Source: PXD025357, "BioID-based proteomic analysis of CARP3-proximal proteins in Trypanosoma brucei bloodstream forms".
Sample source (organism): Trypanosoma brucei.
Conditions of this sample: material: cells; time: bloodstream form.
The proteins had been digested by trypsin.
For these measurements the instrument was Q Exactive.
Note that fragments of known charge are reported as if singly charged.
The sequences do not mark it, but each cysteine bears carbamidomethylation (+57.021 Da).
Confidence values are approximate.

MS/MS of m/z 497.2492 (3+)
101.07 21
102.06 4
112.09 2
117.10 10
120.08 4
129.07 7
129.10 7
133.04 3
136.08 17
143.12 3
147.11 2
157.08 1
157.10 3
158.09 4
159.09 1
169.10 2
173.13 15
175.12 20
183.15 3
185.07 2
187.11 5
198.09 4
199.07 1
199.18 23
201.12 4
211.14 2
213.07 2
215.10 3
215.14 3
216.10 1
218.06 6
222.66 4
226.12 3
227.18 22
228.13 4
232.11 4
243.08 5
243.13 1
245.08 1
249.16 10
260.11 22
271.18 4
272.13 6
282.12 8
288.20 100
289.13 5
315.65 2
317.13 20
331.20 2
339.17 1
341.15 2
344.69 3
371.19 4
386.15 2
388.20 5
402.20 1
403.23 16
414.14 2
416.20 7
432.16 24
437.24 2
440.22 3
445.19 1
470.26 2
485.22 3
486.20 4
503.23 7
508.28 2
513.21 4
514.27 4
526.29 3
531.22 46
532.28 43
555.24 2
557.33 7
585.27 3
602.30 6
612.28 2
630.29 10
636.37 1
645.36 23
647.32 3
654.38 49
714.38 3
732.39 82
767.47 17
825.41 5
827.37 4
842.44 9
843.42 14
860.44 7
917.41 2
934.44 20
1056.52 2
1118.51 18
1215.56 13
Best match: VCGVDVQSIEDLR (confidence 99%)
Modifications: only the fixed ones | Molecular formula: C61H104N18O23S | Error: +1.0 ppm | Intensity explained: 61% | Backbone bonds with an ion: 10 of 12 | Precursor neutral mass: 1488.726 Da
Peak identities:
| m/z | ion |
|---|---|
| 175.12 | y1 +R |
| 288.20 | y2 +L |
| 403.23 | y3 +D |
| 645.36 | y5 +IE |
| 732.39 | y6 +S |
| 860.44 | y7 +Q |
| 260.11 | b2 +VC |
| 317.13 | b3 +G |
| 416.20 | b4 +V |
| 531.22 | b5 +D |
| 630.29 | b6 +V |
| 158.09 | y1-NH3 |
| 271.18 | y2-NH3 |
| 714.38 | y6-H2O |
| 842.44 | y7-H2O |
| 843.42 | y7-NH3 |
| 513.21 | b5-H2O |
| 612.28 | b6-H2O |
| 827.37 | b8-H2O |
| 232.11 | a2 |
| 289.13 | a3 |
| 388.20 | a4 |
| 503.23 | a5 |
| 602.30 | a6 |
| 129.10 | internal GV-CO |
| 157.10 | internal GV |
| 173.13 | internal SI-CO |
| 187.11 | internal VD-CO |
| 198.09 | internal QS-H2O |
| 201.12 | internal SI |
| 215.10 | internal VD |
| 215.14 | internal IE-CO |
| 216.10 | internal QS |
| 218.06 | internal CG |
| 228.13 | internal VQ |
| 243.13 | internal IE |
| 245.08 | internal ED |
| 272.13 | internal GVD |
| 371.19 | internal GVDV |
| 432.16 | internal CGVD |
| 445.19 | internal SIED |
| 101.07 | imm. Q |
| 102.06 | imm. E |
| 112.09 | imm. R-NH3 |
| 133.04 | imm. C(cam) |